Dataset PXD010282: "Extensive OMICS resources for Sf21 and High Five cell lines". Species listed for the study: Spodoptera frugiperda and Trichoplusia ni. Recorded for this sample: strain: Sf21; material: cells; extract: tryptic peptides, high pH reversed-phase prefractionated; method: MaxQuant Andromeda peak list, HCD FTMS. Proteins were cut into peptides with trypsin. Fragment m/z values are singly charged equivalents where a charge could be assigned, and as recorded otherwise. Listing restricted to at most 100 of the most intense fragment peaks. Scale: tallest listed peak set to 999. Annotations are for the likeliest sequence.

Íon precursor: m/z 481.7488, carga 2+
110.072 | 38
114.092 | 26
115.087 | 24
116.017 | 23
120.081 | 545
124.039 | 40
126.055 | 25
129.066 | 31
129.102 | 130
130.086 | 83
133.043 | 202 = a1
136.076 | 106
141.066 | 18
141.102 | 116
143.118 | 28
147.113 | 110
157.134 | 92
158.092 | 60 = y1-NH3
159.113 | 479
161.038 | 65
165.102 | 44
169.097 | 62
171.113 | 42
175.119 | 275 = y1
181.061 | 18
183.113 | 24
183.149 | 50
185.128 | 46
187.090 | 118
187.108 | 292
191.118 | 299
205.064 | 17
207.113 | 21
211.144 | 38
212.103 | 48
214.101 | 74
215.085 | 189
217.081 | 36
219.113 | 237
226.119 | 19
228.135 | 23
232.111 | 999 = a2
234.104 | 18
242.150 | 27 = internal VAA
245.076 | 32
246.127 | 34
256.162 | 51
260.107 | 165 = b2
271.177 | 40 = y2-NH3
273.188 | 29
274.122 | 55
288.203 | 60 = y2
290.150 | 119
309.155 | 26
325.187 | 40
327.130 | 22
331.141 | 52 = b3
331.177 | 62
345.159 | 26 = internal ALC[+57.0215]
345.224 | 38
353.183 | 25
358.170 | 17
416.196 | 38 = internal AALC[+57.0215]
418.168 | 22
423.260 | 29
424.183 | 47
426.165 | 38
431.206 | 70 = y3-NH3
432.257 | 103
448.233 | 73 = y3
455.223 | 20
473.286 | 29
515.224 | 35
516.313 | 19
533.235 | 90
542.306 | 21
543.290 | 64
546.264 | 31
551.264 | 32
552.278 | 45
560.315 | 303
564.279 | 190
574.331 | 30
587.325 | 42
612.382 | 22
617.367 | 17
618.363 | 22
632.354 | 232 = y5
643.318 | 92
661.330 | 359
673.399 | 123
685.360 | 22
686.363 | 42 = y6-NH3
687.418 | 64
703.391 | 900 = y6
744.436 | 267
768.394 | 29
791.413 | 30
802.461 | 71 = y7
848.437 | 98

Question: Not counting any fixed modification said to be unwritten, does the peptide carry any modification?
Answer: Yes. Modification(s): carbamidomethylation on C1 and carbamidomethylation on C6.

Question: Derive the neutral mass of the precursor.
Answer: 961.483 Da = 2 × (m/z − 1.00728).

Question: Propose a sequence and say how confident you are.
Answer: C[+57.0215]VAALC[+57.0215]LR
Assignment confidence: 99%

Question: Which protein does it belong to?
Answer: Armadillo repeat-containing protein 6 homolog isoform X1 (LOC118279382, A0A9R0DIA2, Spodoptera frugiperda), residues 358 to 365.